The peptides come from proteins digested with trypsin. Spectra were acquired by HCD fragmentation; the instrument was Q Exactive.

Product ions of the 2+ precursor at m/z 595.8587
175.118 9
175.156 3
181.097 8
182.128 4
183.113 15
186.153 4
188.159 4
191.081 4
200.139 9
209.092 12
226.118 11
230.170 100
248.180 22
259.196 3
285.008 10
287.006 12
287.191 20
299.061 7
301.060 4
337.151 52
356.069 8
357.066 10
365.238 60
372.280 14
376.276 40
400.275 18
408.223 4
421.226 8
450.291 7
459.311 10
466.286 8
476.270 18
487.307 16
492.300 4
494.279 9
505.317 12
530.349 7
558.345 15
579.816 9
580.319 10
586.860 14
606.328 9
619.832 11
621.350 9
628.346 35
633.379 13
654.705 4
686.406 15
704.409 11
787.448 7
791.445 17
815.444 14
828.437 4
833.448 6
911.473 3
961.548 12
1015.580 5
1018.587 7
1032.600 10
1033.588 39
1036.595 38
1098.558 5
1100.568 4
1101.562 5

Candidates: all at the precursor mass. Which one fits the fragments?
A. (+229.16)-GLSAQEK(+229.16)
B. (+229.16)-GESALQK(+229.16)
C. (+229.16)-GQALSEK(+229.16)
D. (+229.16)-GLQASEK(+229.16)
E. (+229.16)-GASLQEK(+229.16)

Pick A, (+229.16)-GLSAQEK(+229.16).

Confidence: near certain
Fragment ions: 230.170 (whole tag), 259.196 (a1), 287.191 (b1), 372.280 (a2), 376.276 (y1), 400.275 (b2), 459.311 (a3), 487.307 (b3), 505.317 (y2), 530.349 (a4), 558.345 (b4), 586.860 (prec-H2O++), 633.379 (y3), 686.406 (b5), 704.409 (y4), 787.448 (a6), 791.445 (y5), 815.444 (b6)